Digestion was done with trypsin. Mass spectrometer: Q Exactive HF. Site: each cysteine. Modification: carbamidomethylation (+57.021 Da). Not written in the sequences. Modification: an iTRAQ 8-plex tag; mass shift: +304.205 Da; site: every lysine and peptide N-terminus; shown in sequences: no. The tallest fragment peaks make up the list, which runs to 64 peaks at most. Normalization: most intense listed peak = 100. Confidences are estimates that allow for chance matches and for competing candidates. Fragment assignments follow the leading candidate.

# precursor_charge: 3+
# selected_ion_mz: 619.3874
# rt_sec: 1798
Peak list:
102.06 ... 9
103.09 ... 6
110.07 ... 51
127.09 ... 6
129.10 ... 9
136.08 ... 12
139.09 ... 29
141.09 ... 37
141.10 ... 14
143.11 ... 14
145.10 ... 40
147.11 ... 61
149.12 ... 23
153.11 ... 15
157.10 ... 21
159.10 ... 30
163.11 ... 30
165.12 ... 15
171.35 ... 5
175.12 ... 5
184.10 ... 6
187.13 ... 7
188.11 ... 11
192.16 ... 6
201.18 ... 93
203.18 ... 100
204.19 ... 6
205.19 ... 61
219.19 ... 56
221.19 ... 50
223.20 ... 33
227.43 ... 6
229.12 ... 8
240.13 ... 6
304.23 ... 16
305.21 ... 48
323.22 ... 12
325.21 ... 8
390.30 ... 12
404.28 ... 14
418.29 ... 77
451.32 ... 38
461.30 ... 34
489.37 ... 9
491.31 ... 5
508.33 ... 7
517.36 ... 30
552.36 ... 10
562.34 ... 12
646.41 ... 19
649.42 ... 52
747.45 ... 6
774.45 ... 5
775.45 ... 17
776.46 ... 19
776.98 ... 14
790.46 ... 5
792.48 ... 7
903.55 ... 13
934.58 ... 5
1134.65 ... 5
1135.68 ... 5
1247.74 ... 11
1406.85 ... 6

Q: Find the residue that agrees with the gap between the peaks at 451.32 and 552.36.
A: For a gap of 101.04, the match is threonine (T), with residue mass 101.05.

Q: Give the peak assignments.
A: b1 = 418.29, y3 = 649.42, tag ion = 305.21, y1 = 451.32, b2 = 517.36, b3 = 646.41, b4 = 775.45, a1 = 390.30, y2 = 552.36, a2 = 489.37, immonium E = 102.06, y3++ = 325.21, a4 = 747.45

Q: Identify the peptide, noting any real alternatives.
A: LVEEKPTK [confident, 99%]

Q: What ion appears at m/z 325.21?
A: The ion observed at m/z 325.21 is y3++. It represents the last 3 residues (PTK), charge 2+.

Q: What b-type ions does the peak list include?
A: b1, b2, b3 and b4.